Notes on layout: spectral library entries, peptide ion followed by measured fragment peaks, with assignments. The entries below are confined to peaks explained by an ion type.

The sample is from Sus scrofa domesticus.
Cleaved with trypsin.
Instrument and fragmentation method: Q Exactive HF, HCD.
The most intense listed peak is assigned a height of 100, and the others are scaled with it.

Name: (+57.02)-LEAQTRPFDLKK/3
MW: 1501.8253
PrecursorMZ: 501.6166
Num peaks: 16
129.102 61 y(1)-H2O+
130.086 15 y(1)-NH3+
143.118 100 a(1)+
147.113 21 y(1)+
242.186 6 internal LK
272.160 15 a(2)+
275.208 6 y(2)+
300.157 5 b(2)+
360.153 4 internal PFD
388.292 10 y(3)+
558.319 4 y(9)-NH3++
566.826 4 y(9)++
602.346 19 y(10)++
657.860 3 y(11)-H2O++
658.361 4 y(11)-NH3++
666.867 11 y(11)++
Confidence: 90%

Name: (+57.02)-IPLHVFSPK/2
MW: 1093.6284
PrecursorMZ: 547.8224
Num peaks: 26
84.081 5 immonium K-NH3
86.097 12 immonium L/I
110.072 9 immonium H
129.103 6 y(1)-H2O+
130.086 2 y(1)-NH3+
143.118 100 a(1)+
147.113 3 y(1)+
209.140 2 internal HV-CO
226.155 3 y(2)-H2O+
237.135 4 internal HV
244.166 10 y(2)+
251.150 2 internal LH
331.199 4 y(3)+
348.202 7 internal PLH
357.700 10 y(6)++
447.271 4 internal PLHV
460.255 2 y(4)-H2O+
462.769 11 y(8)++
478.267 7 y(4)+
518.307 2 b(4)+
577.335 7 y(5)+
594.340 3 internal PLHVF
681.371 7 internal PLHVFS
714.395 9 y(6)+
827.479 5 y(7)+
924.531 20 y(8)+
Confidence: 90%